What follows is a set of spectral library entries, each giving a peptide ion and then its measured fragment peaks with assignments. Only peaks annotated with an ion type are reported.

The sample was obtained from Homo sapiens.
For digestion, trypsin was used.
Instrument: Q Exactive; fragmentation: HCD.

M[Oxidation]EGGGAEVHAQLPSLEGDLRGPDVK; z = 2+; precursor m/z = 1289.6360
515.28 / 43 y5
648.23 / 38 b7
747.29 / 38 b8
784.47 / 369 y7
820.36 / 74 b9-CH4SO
884.35 / 146 b9
891.39 / 55 b10-CH4SO
916.48 / 70 y17++
955.39 / 104 b10
956.51 / 92 y9
966.01 / 44 y18++
1019.45 / 88 b11-CH4SO
1030.53 / 39 y19++
1083.45 / 130 b11
1085.56 / 65 y10
1132.53 / 158 b12-CH4SO
1151.59 / 149 y23++
1167.04 / 366 b23++
1168.53 / 55 a12
1196.53 / 266 b12
1216.58 / 53 b24++
1257.63 / 999 precursor-CH4SO++
1280.62 / 134 precursor-H2O++
1281.12 / 253 precursor-NH3++
1364.71 / 22 y13-H2O
1382.73 / 539 y13
1495.81 / 123 y14
1606.84 / 50 y15-NH3
1622.75 / 43 b16
1623.88 / 92 y15
1694.91 / 164 y16
1730.79 / 60 b18-CH4SO
1794.80 / 108 b18
1831.97 / 130 y17
1931.03 / 37 y18
Match confidence: 0.99

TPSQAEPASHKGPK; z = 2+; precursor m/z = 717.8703
101.07 / 33 imm Q
110.07 / 59 imm H
129.10 / 258 y1-H2O
147.11 / 34 y1
171.11 / 197 a2
199.11 / 186 b2
216.10 / 65 internal SQ
286.14 / 57 b3
301.19 / 257 y3
313.15 / 54 internal PSQ
329.14 / 27 internal QAE
369.18 / 30 internal AEPA
384.19 / 65 internal PSQA
396.19 / 39 b4-H2O
411.23 / 38 y8++
414.20 / 170 b4
429.28 / 113 y4
485.23 / 59 b5
513.22 / 36 internal PSQAE
521.28 / 56 internal PASHK
596.27 / 44 b6-H2O
614.28 / 147 b6
618.82 / 66 y12++
667.34 / 313 y13++
708.86 / 181 precursor-H2O++
724.41 / 42 y7
821.46 / 999 y8
932.49 / 114 y9-H2O
950.50 / 282 y9
1021.54 / 346 y10
1149.60 / 43 y11
1236.63 / 248 y12
Match confidence: 0.99

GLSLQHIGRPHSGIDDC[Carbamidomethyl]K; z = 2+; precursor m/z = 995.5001
129.10 / 119 y1-H2O
147.11 / 96 y1
258.14 / 223 b3
307.14 / 773 y2
353.22 / 94 b4-H2O
422.17 / 424 y3
537.20 / 222 y4
608.35 / 168 a6
636.34 / 442 b6
707.30 / 194 y6
721.43 / 128 a7
727.40 / 101 b14++
746.36 / 337 y13++
749.43 / 474 b7
784.92 / 381 b15++
794.33 / 314 y7
801.88 / 125 y14-NH3++
810.39 / 127 y14++
833.42 / 95 b16-H2O++
833.91 / 106 b16-NH3++
842.43 / 999 b16++
866.92 / 126 y15++
910.45 / 271 y16++
922.44 / 270 b17++
962.55 / 576 b9
986.49 / 959 precursor-H2O++
1028.44 / 518 y9
1196.67 / 255 b11
1241.57 / 809 y11
1354.65 / 432 y12
1453.80 / 143 b14
1491.71 / 434 y13
1568.83 / 359 b15
1683.85 / 350 b16
Match confidence: 0.99